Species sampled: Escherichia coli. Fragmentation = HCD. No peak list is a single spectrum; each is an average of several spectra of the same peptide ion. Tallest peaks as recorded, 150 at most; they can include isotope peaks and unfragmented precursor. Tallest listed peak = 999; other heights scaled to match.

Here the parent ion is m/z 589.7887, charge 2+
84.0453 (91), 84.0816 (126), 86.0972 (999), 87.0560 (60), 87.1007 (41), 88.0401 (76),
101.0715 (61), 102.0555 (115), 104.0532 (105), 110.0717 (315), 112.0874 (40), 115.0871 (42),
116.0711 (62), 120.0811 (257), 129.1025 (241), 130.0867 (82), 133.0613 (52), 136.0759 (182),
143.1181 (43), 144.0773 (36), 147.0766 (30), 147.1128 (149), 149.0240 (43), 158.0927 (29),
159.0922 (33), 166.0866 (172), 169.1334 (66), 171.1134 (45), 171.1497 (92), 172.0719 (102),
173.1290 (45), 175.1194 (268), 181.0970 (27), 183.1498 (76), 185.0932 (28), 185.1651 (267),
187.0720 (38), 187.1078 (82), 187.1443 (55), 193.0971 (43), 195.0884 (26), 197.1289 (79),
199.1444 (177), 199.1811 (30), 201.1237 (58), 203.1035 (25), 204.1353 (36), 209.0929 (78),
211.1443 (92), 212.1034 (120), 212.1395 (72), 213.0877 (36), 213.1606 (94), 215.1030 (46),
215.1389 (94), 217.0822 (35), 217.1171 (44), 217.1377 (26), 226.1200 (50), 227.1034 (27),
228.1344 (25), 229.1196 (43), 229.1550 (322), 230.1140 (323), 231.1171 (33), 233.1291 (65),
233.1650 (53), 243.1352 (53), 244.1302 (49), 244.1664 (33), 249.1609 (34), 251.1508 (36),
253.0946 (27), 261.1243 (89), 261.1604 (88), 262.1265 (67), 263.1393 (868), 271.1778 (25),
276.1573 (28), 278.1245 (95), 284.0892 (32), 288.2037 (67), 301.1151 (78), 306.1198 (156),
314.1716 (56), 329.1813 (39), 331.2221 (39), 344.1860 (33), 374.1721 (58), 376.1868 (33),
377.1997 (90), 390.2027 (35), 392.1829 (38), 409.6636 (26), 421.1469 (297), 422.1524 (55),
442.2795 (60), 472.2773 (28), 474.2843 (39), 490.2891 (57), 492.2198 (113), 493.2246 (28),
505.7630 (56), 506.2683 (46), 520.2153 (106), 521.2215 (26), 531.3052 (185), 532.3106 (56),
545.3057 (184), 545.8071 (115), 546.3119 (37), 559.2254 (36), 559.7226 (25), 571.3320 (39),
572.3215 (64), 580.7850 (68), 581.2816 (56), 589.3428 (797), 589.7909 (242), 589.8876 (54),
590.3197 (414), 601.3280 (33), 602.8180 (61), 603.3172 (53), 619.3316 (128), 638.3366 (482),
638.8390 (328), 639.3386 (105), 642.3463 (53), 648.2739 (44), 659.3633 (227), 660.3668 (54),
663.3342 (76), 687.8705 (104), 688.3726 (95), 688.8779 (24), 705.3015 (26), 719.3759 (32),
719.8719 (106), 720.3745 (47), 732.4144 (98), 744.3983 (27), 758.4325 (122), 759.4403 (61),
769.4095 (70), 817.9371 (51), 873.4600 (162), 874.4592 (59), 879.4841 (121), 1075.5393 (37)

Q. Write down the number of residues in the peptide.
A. 10 residues long.

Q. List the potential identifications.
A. Q(pyro)GHDVQGWLR, 0.99

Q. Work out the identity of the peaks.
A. y1 +R at 175.1194, y2 +L at 288.2037, y3 +W at 474.2843, y4 +G at 531.3052, y5 +Q at 659.3633, y6 +V at 758.4325, y7 +D at 873.4600, y8^2+ +H at 505.7630, b3 +Q(pyro)GH at 306.1198, b4 +D at 421.1469, b5 +V at 520.2153, b6 +Q at 648.2739, b7 +G at 705.3015, y1-NH3 at 158.0927, y2-NH3 at 271.1778, a1 at 84.0453, a3 at 278.1245, a5 at 492.2198, parent-H2O^2+ at 580.7850, parent^2+ at 589.7909, immonium L/I at 86.0972, immonium D at 88.0401, immonium Q at 101.0715, immonium H at 110.0717, immonium R-NH3 at 112.0874, immonium W at 159.0922, immonium L/I isotope at 87.1007, b4 isotope at 422.1524, a5 isotope at 493.2246, y8^2+ isotope at 506.2683, b5 isotope at 521.2215, y4 isotope at 532.3106, parent-H2O^2+ isotope at 581.2816, y5 isotope at 660.3668, y6 isotope at 759.4403, y7 isotope at 874.4592

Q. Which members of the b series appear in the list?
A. b3, b4, b5, b6 and b7.

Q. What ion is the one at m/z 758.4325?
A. m/z 758.4325 is y6: the last 6 residues (VQGWLR), charge 1+.